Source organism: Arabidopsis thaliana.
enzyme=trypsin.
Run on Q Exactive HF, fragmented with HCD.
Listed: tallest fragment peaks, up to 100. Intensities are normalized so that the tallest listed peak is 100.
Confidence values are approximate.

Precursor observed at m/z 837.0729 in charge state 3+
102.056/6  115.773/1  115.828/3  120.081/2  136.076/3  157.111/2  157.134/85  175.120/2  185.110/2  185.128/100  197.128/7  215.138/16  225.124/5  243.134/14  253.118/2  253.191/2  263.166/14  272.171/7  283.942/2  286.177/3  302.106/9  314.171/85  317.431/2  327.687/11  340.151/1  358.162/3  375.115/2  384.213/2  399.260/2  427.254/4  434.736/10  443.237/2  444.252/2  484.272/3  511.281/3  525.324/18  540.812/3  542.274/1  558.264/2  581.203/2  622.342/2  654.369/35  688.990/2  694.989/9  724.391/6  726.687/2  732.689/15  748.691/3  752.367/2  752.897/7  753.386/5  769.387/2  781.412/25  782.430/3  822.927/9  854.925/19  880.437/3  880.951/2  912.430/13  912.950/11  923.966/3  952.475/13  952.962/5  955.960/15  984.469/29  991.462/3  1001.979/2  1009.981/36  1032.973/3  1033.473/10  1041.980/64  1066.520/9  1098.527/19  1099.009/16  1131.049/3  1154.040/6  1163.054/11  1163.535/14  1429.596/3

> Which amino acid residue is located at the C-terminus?
R, arginine.

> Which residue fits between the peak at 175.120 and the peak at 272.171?
Taking the difference yields 97.051, in agreement with proline (P), residue mass 97.053.

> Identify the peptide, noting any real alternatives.
ALELN[+0.9840]GSDM[+15.9949]GGGFYLVVDEPRPR
Estimated confidence: almost certain

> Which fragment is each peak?
175.12 → y1
272.17 → y2
525.32 → y4
263.17 → y4 2+
654.37 → y5
327.69 → y5 2+
769.39 → y6
434.74 → y7 2+
484.27 → y8 2+
540.81 → y9 2+
622.34 → y10 2+
724.39 → y12 2+
752.90 → y13 2+
781.41 → y14 2+
854.93 → y15 2+
912.43 → y16 2+
955.96 → y17 2+
984.47 → y18 2+
1041.98 → y19 2+
1098.53 → y20 2+
732.69 → y20 3+
1163.05 → y21 2+
185.13 → b2
314.17 → b3
427.25 → b4
1429.60 → b14
752.37 → y6-NH3
822.93 → y15-CH4SO 2+
880.44 → y16-CH4SO 2+
952.48 → y18-CH4SO 2+
1009.98 → y19-CH4SO 2+
1032.97 → y19-H2O 2+
1033.47 → y19-NH3 2+
1066.52 → y20-CH4SO 2+
1131.05 → y21-CH4SO 2+
1154.04 → y21-H2O 2+
157.13 → a2
286.18 → a3
399.26 → a4
215.14 → LE-CO internal
225.12 → LE-H2O internal
243.13 → LE internal
340.15 → ELN[+0.9840]-H2O internal
358.16 → ELN[+0.9840] internal
375.12 → N[+0.9840]GSD internal
102.06 → E immonium
120.08 → F immonium
136.08 → Y immonium